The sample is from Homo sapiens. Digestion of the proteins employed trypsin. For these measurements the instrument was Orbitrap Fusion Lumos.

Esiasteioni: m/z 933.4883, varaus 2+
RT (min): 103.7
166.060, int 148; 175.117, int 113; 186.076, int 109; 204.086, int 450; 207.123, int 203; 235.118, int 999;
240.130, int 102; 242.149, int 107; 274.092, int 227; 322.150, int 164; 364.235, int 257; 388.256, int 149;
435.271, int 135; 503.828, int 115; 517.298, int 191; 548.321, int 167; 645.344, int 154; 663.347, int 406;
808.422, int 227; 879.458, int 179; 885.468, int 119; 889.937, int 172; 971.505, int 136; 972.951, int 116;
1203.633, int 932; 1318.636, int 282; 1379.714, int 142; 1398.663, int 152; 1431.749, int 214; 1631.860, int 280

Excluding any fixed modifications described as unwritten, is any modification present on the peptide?
Negative.

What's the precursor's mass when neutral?
First m/z − 1.00728, then × 2: 1864.962 Da.

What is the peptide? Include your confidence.
* PHSLLDPNAIYQELQK 99%

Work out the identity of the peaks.
388.256,y3
517.298,y4
645.344,y5
808.422,y6
1203.633,y10
1431.749,y12
1631.860,y14
235.118,b2
322.150,b3
548.321,b5
663.347,b6
207.123,a2
242.149,internal LQ

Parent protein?
Long-chain fatty acid transport protein 1 (SLC27A1, Q6PCB7), residues 559 to 574.